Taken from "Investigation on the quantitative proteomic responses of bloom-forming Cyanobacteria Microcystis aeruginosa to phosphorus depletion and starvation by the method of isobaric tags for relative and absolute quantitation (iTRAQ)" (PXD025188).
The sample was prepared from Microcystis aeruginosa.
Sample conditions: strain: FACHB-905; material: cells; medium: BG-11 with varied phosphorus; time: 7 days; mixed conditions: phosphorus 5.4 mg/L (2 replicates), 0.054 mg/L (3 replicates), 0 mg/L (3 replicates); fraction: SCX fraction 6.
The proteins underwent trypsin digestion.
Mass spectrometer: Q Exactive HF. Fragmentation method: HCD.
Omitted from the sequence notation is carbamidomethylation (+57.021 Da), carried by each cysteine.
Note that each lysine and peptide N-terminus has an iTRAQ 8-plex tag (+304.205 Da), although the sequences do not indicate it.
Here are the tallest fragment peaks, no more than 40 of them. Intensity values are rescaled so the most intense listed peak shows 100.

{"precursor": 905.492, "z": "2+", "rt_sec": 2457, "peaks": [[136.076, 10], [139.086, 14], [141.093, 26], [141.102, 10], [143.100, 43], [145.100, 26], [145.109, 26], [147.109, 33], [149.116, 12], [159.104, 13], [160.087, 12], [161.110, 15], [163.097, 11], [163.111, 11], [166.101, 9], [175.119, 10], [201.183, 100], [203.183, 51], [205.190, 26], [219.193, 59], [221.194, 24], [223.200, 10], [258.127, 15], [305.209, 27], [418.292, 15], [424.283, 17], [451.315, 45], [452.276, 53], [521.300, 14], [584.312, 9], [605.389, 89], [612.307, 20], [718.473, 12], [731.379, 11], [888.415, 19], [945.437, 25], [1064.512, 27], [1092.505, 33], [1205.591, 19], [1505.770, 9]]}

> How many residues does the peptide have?
10 residues in total.

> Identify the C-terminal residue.
That is lysine (K).

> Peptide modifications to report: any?
Modifications to report: none.

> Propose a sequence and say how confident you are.
FCFEGFLPGK - 0.99

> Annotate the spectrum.
y1 = 451.315, y3 = 605.389, y4 = 718.473, b1 = 452.276, b2 = 612.307, b4 = 888.415, b5 = 945.437, b6 = 1092.505, b7 = 1205.591, a1 = 424.283, a2 = 584.312, a3 = 731.379, a6 = 1064.512, intact tag = 305.209

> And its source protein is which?
Ribosomal RNA small subunit methyltransferase I (rsmI, B0JX59), residues 132 to 141.

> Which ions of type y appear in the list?
y1, y3 and y4.

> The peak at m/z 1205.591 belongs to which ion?
Peak at m/z 1205.591, assigned b7: the first 7 residues (FCFEGFL), charge 1+.